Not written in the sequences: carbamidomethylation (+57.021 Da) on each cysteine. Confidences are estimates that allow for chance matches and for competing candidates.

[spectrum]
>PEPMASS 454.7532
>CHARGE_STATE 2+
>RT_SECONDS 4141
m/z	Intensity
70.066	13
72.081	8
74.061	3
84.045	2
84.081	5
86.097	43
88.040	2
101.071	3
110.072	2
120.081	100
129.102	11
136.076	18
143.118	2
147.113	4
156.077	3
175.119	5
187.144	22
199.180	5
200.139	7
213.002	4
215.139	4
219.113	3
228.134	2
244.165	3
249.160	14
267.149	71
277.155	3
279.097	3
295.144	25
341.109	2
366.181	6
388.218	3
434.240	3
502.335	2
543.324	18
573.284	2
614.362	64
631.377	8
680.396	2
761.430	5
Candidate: FFASPLAR (confidence 0.98)
Chemical formula: C44H65N11O10
Theoretical neutral mass: 907.4916 Da
Precursor error: +0.3 ppm
Matched intensity: 70%
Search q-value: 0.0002
Observed mass: 907.492 Da
Stretches of unproven order: S4-A7
Matched peaks: y1 +R 175.12; y5 543.32; y6 +A 614.36; y7 +F 761.43; b2 +FF 295.14; b3 +A 366.18; a2 267.15; int(FA) 219.11; immonium P 70.07; immonium L/I 86.10; immonium F 120.08

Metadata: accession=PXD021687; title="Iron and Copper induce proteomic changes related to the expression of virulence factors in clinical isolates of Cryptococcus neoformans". Source organism: Cryptococcus neoformans VNI. Sample details: strain: clinical isolate 2807 (VNI); material: cytoplasmic protein extract of yeast cells; medium: minimal medium. Cleavage enzyme: trypsin. Spectra were acquired on Q Exactive HF.